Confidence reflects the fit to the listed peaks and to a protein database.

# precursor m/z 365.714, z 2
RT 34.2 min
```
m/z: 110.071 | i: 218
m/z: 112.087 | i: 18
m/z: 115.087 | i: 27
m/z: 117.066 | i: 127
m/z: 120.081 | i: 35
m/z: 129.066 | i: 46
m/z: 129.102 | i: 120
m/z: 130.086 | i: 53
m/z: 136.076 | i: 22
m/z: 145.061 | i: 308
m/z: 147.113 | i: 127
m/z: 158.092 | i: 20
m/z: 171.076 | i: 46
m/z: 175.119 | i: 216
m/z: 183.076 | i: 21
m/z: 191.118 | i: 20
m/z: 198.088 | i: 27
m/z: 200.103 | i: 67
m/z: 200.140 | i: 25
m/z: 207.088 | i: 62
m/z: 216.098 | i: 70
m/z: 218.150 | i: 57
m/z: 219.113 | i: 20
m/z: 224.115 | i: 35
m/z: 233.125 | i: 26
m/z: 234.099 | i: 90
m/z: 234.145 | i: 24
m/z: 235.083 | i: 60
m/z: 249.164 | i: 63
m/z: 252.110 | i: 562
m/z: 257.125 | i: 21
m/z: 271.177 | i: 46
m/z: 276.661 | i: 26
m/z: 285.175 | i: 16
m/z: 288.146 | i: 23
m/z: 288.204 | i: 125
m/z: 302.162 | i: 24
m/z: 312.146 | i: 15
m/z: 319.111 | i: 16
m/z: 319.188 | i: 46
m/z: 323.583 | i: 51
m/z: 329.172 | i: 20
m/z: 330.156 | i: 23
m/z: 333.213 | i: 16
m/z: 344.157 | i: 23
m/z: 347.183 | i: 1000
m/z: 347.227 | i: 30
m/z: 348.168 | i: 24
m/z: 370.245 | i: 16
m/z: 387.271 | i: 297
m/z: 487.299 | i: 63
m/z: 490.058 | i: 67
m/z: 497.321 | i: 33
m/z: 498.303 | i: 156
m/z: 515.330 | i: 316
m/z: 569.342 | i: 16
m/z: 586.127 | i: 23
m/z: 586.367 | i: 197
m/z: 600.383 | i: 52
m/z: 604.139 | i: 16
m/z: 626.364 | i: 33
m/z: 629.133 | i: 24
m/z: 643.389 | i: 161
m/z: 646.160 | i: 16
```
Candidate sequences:
1. SGAQVIR (almost certain, 99%)
Modifications: none | Calculated mass: 729.4133 Da | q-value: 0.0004 | Measured neutral mass: 729.413 Da | Residues the ladder does not order: none
Interpreted peaks:
112.087 imm R-NH3
117.066 a_2
145.061 b_2
158.092 y_1-NH3
175.119 y_1
198.088 b_3-H2O
216.098 b_3
257.125 internal-GAQ
271.177 y_2-NH3
285.175 y_5-NH3^2+
288.204 y_2
344.157 b_4
370.245 y_3-NH3
387.271 y_3
497.321 y_4-H2O
498.303 y_4-NH3
515.330 y_4
569.342 y_5-NH3
586.367 y_5
626.364 y_6-NH3
643.389 y_6

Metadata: The digesting enzyme was trypsin. Instrument: Orbitrap Exploris 480 (fragmentation by HCD).